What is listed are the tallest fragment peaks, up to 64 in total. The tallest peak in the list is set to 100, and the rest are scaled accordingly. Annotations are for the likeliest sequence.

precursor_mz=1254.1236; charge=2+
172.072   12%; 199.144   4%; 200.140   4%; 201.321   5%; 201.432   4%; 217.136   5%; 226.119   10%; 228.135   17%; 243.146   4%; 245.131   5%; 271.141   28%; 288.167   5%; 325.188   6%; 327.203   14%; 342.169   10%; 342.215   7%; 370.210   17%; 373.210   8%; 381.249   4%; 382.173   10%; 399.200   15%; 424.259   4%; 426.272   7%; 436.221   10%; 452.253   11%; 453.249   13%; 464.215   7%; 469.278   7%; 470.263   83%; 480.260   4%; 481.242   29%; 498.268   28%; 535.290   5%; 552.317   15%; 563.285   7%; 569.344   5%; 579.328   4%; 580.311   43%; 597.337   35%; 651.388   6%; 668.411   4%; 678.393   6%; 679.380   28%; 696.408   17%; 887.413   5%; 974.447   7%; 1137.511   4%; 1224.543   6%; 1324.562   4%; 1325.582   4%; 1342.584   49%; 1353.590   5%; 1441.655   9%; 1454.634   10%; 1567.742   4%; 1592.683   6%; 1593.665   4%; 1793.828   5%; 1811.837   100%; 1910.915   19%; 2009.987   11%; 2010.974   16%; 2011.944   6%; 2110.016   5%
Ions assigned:
y_16	1811.837
y_4	470.263
b_6-NH3	580.311
b_6	597.337
b_5-NH3	481.242
b_3	271.141
b_5	498.268
b_7-NH3	679.380
y_17	1910.915
int(VQ)	228.135
b_7	696.408
y_18 isotope	2010.974
b_4	399.200
int(VQV)	327.203
b_2	172.072
y_4-H2O	452.253
y_18	2009.987
y_13	1454.634
b_4-NH3	382.173
y_3	373.210
int(VQVV)	426.272
y_9	974.447
y_11	1224.543
b_7-H2O	678.393
a_6	569.344
int(PF-CO)	217.136
y_8	887.413
int(PF)	245.131
y_16-H2O	1793.828
y_12	1353.590
a_3	243.146
b_6-H2O	579.328
int(VV)	199.144
a_7	668.411
y_10	1137.511
b_5-H2O	480.260
int(VQ-CO)	200.140
Sequence: GNVQVVVPFLTESYSSSQDPPEK (0.98)
Modifications: none
Theoretical neutral mass: 2506.2227 Da
Mass error: +3.9 ppm
Intensity explained: 73%
Cleavages seen: 14 of 22
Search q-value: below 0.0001
Protein's organism: Mus musculus

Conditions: Species: Mus musculus. The peptides come from proteins digested with trypsin. The peptide ions were fragmented by HCD; the mass spectrometer was Q Exactive Plus.